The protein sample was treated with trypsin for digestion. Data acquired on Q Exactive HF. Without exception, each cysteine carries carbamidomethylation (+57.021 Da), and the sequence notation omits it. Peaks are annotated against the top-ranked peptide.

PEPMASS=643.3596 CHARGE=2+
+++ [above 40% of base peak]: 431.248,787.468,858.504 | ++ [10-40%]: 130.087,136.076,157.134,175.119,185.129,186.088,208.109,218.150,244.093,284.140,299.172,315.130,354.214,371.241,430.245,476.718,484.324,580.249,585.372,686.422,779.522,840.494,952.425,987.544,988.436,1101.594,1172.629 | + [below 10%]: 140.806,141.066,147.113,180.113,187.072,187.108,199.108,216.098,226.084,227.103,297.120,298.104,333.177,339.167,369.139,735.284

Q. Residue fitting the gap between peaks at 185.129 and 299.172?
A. The difference is 114.043, which corresponds to asparagine (N), residue mass 114.043.

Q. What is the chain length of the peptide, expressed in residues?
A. 12 amino acid residues.

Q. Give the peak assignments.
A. y1 175.119, y3 371.241, y4 484.324, y5 585.372, y6 686.422, y7 787.468, y8 858.504, y9 987.544, y10 1101.594, y11 1172.629, b2 185.129, b3 299.172, y3-NH3 354.214, y8-H2O 840.494, a2 157.134, AN internal 186.088, NE-CO internal 216.098, NE-H2O internal 226.084, NE internal 244.093, ANE-H2O internal 297.120, ANE internal 315.130

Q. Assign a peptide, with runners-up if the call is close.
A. IANEATTTLPVR
Reliability: 99%
Alternatives: none

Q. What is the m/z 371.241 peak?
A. The ion y3 accounts for m/z 371.241: the last 3 residues (PVR), charge 1+.